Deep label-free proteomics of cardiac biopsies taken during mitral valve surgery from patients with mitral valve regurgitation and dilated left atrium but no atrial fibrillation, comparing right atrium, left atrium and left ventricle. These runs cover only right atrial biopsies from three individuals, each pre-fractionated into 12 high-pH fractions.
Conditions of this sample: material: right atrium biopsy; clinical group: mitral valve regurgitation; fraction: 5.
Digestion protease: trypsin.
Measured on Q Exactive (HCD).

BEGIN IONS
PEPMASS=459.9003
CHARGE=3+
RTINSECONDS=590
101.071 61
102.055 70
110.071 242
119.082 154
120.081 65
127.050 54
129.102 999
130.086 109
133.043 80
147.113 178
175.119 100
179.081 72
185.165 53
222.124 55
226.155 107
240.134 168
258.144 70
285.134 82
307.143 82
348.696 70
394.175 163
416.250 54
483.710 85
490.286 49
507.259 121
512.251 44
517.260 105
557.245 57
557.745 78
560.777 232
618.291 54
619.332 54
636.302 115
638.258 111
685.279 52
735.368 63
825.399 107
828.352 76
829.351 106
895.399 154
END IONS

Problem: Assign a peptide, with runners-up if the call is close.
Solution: EKPKC(cam)VEISC(cam)K [0.99]

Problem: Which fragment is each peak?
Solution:
a1 102.055
y1-H2O 129.102
y1-NH3 130.086
Imm-C(cam) 133.043
y1 147.113
b2-H2O 240.134
b2 258.144
y2 307.143
y3 394.175
y4 507.259
y8 2+ 512.251
y9 2+ 560.777
y5-H2O 618.291
y5 636.302
y6 735.368
y7 895.399

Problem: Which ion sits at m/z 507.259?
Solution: For m/z 507.259, the assignment is y4: the last 4 residues (ISCK), charge 1+.